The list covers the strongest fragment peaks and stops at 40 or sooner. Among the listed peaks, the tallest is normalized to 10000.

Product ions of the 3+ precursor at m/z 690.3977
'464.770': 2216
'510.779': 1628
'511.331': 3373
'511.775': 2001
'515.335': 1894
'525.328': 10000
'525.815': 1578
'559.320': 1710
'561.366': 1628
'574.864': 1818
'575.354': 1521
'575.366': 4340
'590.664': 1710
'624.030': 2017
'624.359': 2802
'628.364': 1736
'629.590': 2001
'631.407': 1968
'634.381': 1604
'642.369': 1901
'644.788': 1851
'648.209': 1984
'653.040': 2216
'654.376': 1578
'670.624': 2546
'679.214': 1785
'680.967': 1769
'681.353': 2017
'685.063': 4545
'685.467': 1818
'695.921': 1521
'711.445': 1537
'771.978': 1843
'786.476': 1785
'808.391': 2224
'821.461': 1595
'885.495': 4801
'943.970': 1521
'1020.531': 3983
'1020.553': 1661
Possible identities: {"LSVKAKTAHIVLEDGTKMK": "fairly high"}
Mods: none | Molecular formula: C91H161N25O27S | Precursor error: -0.1 ppm | Bond coverage: 6 of 18
Matched peaks:
'464.770': 2216 unknown
'510.779': 1628 y(9)^2
'511.331': 3373 unknown
'511.775': 2001 unknown
'515.335': 1894 unknown
'525.328': 10000 b(10)^2
'525.815': 1578 unknown
'559.320': 1710 unknown
'561.366': 1628 unknown
'574.864': 1818 b(11)^2
'575.354': 1521 unknown
'575.366': 4340 unknown
'590.664': 1710 unknown
'624.030': 2017 unknown
'624.359': 2802 unknown
'628.364': 1736 unknown
'629.590': 2001 unknown
'631.407': 1968 b(12)^2
'634.381': 1604 unknown
'642.369': 1901 unknown
'644.788': 1851 unknown
'648.209': 1984 unknown
'653.040': 2216 unknown
'654.376': 1578 unknown
'670.624': 2546 unknown
'679.214': 1785 unknown
'680.967': 1769 unknown
'681.353': 2017 unknown
'685.063': 4545 unknown
'685.467': 1818 unknown
'695.921': 1521 b(13)^2
'711.445': 1537 b(7)-17
'771.978': 1843 unknown
'786.476': 1785 unknown
'808.391': 2224 y(7)
'821.461': 1595 y(15)^2
'885.495': 4801 y(16)^2
'943.970': 1521 unknown
'1020.531': 3983 y(9)
'1020.553': 1661 unknown

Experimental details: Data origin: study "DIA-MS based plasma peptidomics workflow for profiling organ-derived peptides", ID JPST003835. The sample material stems from Mus musculus. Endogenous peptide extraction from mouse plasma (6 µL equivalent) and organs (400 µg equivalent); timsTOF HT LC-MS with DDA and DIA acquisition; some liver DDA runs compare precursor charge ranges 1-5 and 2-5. Sample conditions: material: liver; extract: endogenous peptide extract. The experiment did not involve protease digestion of the sample. Analysis was carried out on timsTOF HT.